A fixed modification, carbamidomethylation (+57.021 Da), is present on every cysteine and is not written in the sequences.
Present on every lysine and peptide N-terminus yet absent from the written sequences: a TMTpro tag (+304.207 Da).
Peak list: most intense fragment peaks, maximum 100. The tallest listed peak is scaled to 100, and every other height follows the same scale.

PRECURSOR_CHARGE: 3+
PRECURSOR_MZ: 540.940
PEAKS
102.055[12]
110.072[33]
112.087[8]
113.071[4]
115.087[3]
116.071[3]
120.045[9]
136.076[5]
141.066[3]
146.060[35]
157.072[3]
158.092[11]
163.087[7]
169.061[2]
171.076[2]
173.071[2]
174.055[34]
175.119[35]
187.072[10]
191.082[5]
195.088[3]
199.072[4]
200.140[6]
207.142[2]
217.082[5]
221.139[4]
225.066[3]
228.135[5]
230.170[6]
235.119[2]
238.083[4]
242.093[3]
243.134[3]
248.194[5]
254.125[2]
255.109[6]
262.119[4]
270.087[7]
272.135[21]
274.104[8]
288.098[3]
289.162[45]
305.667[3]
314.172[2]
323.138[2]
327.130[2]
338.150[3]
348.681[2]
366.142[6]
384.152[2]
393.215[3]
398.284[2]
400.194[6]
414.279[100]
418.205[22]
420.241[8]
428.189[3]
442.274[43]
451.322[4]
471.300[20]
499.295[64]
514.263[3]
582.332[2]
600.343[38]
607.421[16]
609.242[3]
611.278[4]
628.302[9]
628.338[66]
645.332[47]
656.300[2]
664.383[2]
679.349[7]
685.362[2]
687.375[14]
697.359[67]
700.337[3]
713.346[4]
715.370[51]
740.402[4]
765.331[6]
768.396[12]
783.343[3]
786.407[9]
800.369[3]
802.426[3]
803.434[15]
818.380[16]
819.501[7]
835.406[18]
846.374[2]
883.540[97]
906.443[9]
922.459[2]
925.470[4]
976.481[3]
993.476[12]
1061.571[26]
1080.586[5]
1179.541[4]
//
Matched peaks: 102.06 imm. E | 110.07 imm. H | 112.09 imm. R-NH3 | 158.09 y1-NH3 | 169.06 int(GE-H2O) | 175.12 y1 | 187.07 int(GE) | 199.07 int(ES-H2O) | 200.14 int(NL-CO) | 217.08 int(ES) | 228.14 int(NL) | 243.13 int(LE) | 262.12 int(AW(kyn)) | 272.14 y2-NH3 | 274.10 int(GES) | 289.16 y2 | 305.67 b3-H2O 2+ | 400.19 y3-H2O | 414.28 a1 | 418.21 y3 | 442.27 b1 | 471.30 a2 | 499.30 b2 | 514.26 y4-NH3 | 600.34 a3 | 628.30 y5-NH3 | 628.34 b3 | 645.33 y5 | 687.38 a4 | 697.36 b4-H2O | 715.37 b4 | 768.40 b5-H2O | 786.41 b5 | 818.38 y6-NH3 | 835.41 y6 | 906.44 y7 | 976.48 b6 | 993.48 y8 | 1179.54 y10
Possible peptides:
  HGESAW(kyn)NLENR: 90%
Formula: C62[13C]7H106N20[15N]2O23
Theoretical neutral mass: 1619.7977 Da
Share of listed intensity explained: 66%
Cleavages seen: 9 of 10
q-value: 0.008
From protein: Phosphoglycerate mutase 1 (PGAM1, P18669)
Residues: 11-21
Order taken from the database: N7-L8

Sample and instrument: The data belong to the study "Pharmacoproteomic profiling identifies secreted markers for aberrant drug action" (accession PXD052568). The biological material was derived from Homo sapiens. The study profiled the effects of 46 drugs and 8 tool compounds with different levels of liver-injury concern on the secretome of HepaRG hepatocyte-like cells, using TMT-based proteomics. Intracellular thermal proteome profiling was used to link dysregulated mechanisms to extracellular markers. Conditions of this sample: strain: HepaRG. Protease used: trypsin.